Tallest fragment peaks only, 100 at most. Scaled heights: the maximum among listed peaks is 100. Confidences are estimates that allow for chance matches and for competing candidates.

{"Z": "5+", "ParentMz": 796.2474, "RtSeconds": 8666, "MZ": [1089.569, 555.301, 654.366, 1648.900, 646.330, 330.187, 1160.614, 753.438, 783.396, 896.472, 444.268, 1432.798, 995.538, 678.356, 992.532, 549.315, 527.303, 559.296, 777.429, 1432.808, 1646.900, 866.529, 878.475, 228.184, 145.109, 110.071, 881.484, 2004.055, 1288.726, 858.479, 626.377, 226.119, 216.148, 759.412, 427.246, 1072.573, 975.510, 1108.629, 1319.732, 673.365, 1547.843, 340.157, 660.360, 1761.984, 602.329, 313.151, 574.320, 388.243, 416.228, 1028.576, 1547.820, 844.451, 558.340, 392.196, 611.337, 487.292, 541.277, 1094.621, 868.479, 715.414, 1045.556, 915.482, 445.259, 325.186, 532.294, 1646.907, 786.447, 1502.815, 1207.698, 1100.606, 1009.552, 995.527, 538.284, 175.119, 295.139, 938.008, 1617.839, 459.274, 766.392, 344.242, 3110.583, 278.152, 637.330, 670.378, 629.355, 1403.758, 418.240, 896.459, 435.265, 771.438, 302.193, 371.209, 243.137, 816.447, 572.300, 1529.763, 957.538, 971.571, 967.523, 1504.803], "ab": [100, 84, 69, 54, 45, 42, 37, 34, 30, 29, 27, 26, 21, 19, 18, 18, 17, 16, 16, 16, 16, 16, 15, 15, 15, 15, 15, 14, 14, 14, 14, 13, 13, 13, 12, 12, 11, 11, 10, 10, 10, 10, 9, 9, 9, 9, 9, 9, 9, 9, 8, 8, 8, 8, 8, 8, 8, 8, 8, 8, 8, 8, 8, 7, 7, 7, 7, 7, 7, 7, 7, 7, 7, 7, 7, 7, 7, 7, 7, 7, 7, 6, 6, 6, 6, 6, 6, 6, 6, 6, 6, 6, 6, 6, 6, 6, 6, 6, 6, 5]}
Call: (itraq4)-ANPQVVLHSNK(itraq4)GDIVIELDVDK(itraq4)APNTVENFLR
Confidence: 0.99
Molecular formula: C168[13C]9H290N47[15N]3O53; Theoretical neutral mass: 3976.1747 Da; Matched intensity: 63%; Precursor neutral mass: 3976.201 Da; Residues the ladder does not order: H8-D13, V15-I16, F30-L31
What each peak is: 110.071 -> imm(H), 145.109 -> intact tag, 175.119 -> y1+, 216.148 -> b1+, 226.119 -> internal-PQ, 295.139 -> internal-PNT-H2O, 302.193 -> a2+, 313.151 -> internal-PNT, 325.186 -> internal-PQV, 330.187 -> b2+, 344.242 -> internal-K(itraq4)A, 418.240 -> y3-NH3+, 427.246 -> b3+, 435.265 -> y3+, 444.268 -> internal-NK(itraq4)G, 527.303 -> a4+, 532.294 -> y4-NH3+, 538.284 -> b4-NH3+, 549.315 -> y4+, 555.301 -> b4+, 558.340 -> internal-K(itraq4)GDI, 559.296 -> internal-NK(itraq4)GD, 572.300 -> y10-NH3++, 602.329 -> internal-DVDK(itraq4), 611.337 -> internal-HSNK(itraq4), 626.377 -> a5+, 654.366 -> b5+, 678.356 -> y5+, 753.438 -> b6+, 759.412 -> y6-H2O+, 777.429 -> y6+, 816.447 -> b13-NH3++, 866.529 -> b7+, 878.475 -> y7+, 881.484 -> b14++, 938.008 -> y15++, 992.532 -> y8+, 1089.569 -> y9+, 1100.606 -> b27+++, 1108.629 -> b18++, 1160.614 -> y10+, 1432.798 -> y11+, 1547.820 -> y12+, 1646.900 -> y13+, 1648.900 -> b13+, 1761.984 -> b14+, 2004.055 -> y16+

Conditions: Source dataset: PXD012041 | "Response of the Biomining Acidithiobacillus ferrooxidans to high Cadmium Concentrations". The specimen is from Acidithiobacillus ferrooxidans ATCC 53993. Conditions of this sample: strain: ATCC 53993; material: cells; itraq mix: control (114), adapted to 100 mM CdSO4 (115), 60 min shock in 75 mM CdSO4 (116). Proteolysis: trypsin. Instrument | TripleTOF 5600.